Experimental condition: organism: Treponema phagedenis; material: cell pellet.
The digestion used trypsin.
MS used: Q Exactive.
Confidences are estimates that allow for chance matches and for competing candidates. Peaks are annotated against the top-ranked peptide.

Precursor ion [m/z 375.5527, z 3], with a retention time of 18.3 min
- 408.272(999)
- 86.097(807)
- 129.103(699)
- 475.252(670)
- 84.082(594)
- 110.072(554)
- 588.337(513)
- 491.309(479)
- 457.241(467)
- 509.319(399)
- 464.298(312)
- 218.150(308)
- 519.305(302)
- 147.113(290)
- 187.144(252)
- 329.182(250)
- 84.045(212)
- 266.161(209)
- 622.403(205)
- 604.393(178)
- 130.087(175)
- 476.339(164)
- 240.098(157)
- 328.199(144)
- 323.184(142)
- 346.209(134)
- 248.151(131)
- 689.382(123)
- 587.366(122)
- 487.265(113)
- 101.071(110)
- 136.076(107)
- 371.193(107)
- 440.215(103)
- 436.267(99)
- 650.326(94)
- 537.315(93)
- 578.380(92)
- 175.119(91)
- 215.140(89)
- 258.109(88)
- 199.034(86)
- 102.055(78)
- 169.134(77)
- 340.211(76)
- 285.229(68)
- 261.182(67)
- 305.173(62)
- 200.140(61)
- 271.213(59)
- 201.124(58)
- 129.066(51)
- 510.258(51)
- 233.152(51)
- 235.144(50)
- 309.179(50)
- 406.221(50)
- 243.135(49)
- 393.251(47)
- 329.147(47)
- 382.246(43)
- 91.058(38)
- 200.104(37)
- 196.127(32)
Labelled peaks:
408.27  a4
86.10  imm. L/I
129.10  y1-H2O
475.25  y4
84.08  imm. K-NH3
110.07  imm. H
588.34  y5
457.24  y4-H2O
509.32  a5
218.15  y2
519.31  b5-H2O
147.11  y1
187.14  internal IT-CO
329.18  y3-NH3
84.05  imm. E-H2O
266.16  b2
130.09  y1-NH3
240.10  internal EQ-H2O
328.20  y3-H2O
323.18  b3
346.21  y3
248.15  b2-H2O
689.38  y6
101.07  imm. Q
371.19  internal LEQ
436.27  b4
537.32  b5
215.14  internal IT
258.11  internal EQ
102.06  imm. E
305.17  b3-H2O
200.14  y2-H2O
201.12  y2-NH3
243.14  internal LE
329.15  internal EQA
200.10  internal QA
Sequence: HKGITLEQAK - almost certain, 99%
Modifications: none | Error: +1.2 ppm | Intensity explained: 76% | Bond coverage: 8 of 9 | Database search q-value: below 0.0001 | Residues whose order the peaks leave open: H1-K2